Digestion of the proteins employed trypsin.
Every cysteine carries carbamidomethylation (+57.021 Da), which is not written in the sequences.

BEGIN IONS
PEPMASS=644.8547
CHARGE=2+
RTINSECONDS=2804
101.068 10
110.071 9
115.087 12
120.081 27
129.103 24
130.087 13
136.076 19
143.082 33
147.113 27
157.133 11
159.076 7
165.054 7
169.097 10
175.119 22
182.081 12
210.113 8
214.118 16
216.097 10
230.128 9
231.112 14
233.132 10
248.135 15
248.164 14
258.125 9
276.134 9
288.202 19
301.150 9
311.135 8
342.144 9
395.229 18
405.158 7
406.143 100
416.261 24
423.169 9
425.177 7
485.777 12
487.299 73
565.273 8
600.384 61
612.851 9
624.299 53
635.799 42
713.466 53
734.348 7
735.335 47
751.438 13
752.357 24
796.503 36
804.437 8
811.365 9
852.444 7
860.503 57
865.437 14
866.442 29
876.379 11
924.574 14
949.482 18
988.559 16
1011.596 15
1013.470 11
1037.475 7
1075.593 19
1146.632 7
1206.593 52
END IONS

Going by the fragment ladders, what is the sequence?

The precursor is at m/z 644.8547, its charge is 2+, and its neutral mass is 1287.695 Da.

y ions in order from the C-terminus, measured from water plus a proton (19.018):
y1 175.119: +156.101 = R
y2 288.202: +113.083 = L/I
y3 416.261: +128.059 = Q
y4 487.299: +71.038 = A
y5 600.384: +113.085 = L/I
y6 713.466: +113.082 = L/I
y7 860.503: +147.037 = M(+15.99)
y8 988.559: +128.056 = Q
y9 1075.593: +87.034 = S
y10 1146.632: +71.039 = A
The gap from the last y ion to the whole peptide (MH+) is 142.07, which corresponds to perhaps A + A

b series from the N-terminal end, starting value H+ (1.007):
b2 143.082: +142.075 = perhaps A + A
b3 214.118: +71.036 = A
b4 301.150: +87.032 = S

What the steps support is [gap 142.075]ASQM[Oxidation]LLAQLR; they leave the rest open. L is written for L/I.

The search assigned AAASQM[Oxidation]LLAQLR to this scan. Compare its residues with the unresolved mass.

142.075 Da is AA, whose residues add up to 142.074.
Its calculated mass is 1287.697 Da, and the precursor gives 1287.695.

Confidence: very high, 99%
Fragment annotation:
a2+ 115.087
b2+ 143.082
y1+ 175.119
b3+ 214.118
y2+ 288.202
b4+ 301.150
y3+ 416.261
y4+ 487.299
y5+ 600.384
y6+ 713.466
y7-CH4SO+ 796.503
y7+ 860.503
y8+ 988.559
y9-CH4SO+ 1011.596
y9+ 1075.593
y10+ 1146.632
Another precursor seems to contribute: QFM[Oxidation]IQGGDFTK (2+), giving y1+ 147.113, b2+ 276.134, y3+ 395.229, b3+ 423.169, y6+ 624.299, y7+ 752.357, y8+ 865.437